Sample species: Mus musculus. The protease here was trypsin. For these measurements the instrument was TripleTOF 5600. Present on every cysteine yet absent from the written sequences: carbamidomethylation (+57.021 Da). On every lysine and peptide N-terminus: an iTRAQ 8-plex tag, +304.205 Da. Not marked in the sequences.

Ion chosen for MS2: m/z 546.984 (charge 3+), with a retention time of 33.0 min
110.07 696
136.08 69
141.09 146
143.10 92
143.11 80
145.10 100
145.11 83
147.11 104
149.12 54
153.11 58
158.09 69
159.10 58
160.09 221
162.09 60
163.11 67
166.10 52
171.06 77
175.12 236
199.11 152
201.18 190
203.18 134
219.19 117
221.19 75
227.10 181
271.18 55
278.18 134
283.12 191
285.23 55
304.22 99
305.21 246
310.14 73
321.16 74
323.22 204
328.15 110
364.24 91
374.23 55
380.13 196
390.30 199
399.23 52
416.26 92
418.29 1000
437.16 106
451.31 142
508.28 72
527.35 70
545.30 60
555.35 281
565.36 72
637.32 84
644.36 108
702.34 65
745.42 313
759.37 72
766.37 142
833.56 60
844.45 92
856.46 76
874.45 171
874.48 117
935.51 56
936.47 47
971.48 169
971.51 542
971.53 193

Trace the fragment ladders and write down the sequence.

The precursor, m/z 546.984 with charge state 3+, has neutral mass 1637.930 Da.

y series from the C-terminal end, starting value H2O + H+ (19.018):
y1 175.12: +156.10 = R
y3 416.26: +241.14 = a gap (could be L/I + Q, in either order)
y4 545.30: +129.04 = E
y5 644.36: +99.06 = V
y6 745.42: +101.06 = T
y7 874.45: +129.03 = E
y8 971.51: +97.06 = P
Last y -> MH+ (whole peptide): 667.43 = a stretch that the mass alone does not identify

We read the b series from the N-terminus, starting from a proton (1.007):
b1 418.29: +417.28 = L/I with the terminal +304.21
b2 555.35: +137.06 = H

Given the precursor mass, the b ion at 555.35 and the y ion at 971.51 break bonds that are 113.08 apart: L/I

That gives LHLPETVE(241.14 Da)R; these steps do not settle the rest. Any L could be I.

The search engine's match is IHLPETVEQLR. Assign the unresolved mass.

241.14 Da is QL, whose residues add up to 241.143.
Total: 1637.941 Da calculated, 1637.930 Da from the precursor.

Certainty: very high, 99%
Annotated peaks: 110.07 H immonium | 158.09 y1-17 | 175.12 y1 | 199.11 int. PE-28 | 227.10 int. PE | 271.18 y2-17 | 278.18 b2^2+ | 305.21 tag ion | 390.30 a1 | 399.23 y3-17 | 416.26 y3 | 418.29 b1 | 527.35 a2 | 545.30 y4 | 555.35 b2 | 644.36 y5 | 745.42 y6 | 856.46 y7-18 | 874.45 y7 | 971.51 y8